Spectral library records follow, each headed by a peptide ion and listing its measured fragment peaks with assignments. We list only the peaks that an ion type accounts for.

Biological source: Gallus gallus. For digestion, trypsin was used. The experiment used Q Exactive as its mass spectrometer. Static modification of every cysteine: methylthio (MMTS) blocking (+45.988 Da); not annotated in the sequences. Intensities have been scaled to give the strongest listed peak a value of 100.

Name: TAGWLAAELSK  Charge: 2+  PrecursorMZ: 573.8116
145.097 100 a2
147.112 23 y1
159.091 61 imm(W)
212.105 5 b3-H2O
234.143 26 y2
347.229 18 y3
357.190 6 internal GWL
385.208 13 internal LAAE
388.198 14 a4
416.192 7 b4
428.230 5 internal AGWL
450.743 4 y8-NH3^2
458.260 5 y4-H2O
476.272 12 y4
547.310 18 y5
618.346 45 y6
731.427 54 y7
917.506 7 y8
974.532 36 y9
Reliability: 99%

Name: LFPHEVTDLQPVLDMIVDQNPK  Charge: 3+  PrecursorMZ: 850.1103
101.071 29 imm(Q)
104.053 9 imm(M)
110.072 27 imm(H)
120.081 100 imm(F)
129.102 48 y1-H2O
147.113 23 y1
169.131 50 internal PV-CO
197.129 38 internal PV
201.121 17 internal VT
229.116 16 internal EV
233.164 19 a2
242.147 13 internal LQ
261.159 19 b2
358.209 17 b3
425.241 36 internal PVLD
470.238 9 b8^2
486.268 23 y4
556.281 11 internal PVLDM
601.292 16 y5
700.364 45 y6
723.383 12 b6
813.444 24 y7
939.452 46 b8
944.485 22 y8
1052.529 33 b9
1059.513 44 y9
1172.588 52 y10
1180.596 60 b10
1368.700 44 y12
Reliability: 99%

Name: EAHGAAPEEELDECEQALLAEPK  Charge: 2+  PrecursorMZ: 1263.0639
110.072 40 imm(H)
129.102 19 y1-H2O
147.113 16 y1
195.088 7 internal HG
201.088 3 b2
244.165 91 y2
266.125 8 internal AHG
320.138 18 b3-H2O
338.145 42 b3
355.192 31 y3-H2O
373.208 6 y3
377.160 15 b4-H2O
395.168 25 b4
438.210 14 a5
444.246 21 y4
448.194 24 b5-H2O
466.208 67 b5
509.244 18 a6
519.232 27 b6-H2O
537.242 100 b6
557.331 21 y5
713.297 8 internal PEEELD
763.326 6 b8
828.815 12 b15^2
919.344 15 b17-H2O^2
928.355 30 b17^2
984.899 7 b18^2
1021.418 11 b10
1134.505 8 b11
1163.021 36 y21^2
1254.066 44 prec-H2O^2
1656.610 8 b15
1988.873 57 y17
Reliability: 99%